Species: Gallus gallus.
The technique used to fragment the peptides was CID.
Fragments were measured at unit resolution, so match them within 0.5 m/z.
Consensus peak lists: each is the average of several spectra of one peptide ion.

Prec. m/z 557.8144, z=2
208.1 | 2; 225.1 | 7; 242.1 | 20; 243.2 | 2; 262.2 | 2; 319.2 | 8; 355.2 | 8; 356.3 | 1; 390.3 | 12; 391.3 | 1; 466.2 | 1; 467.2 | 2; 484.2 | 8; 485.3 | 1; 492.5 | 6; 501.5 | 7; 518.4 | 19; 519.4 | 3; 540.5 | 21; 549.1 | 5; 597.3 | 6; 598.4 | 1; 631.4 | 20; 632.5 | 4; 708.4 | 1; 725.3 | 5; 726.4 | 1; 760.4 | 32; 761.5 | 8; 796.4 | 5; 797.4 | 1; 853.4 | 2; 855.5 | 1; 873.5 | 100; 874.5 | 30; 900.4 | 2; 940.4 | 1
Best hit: IQLEIQAGSR
Confidence in the match: confident
Elemental formula: C47H83N15O16
Bond coverage: 8 of 9
Species: Gallus gallus
Order not shown by the fragments: S9-R10
Identified fragments:
- y8, 873.5
- y7, 760.4
- y8+i, 874.5
- y6, 631.4
- b2, 242.1
- y5, 518.4
- y4, 390.3
- b4, 484.2
- y3, 319.2
- y7+i, 761.5
- b3, 355.2
- y9²⁺, 501.5
- b2-NH3, 225.1
- b5, 597.3
- b6, 725.3
- b7, 796.4
- y6+i, 632.5
- y5+i, 519.4
- y2, 262.2
- b8, 853.4
- b3+i, 356.3
- b7+i, 797.4
- b4+i, 485.3
- b6+i, 726.4
- y4+i, 391.3
- b5+i, 598.4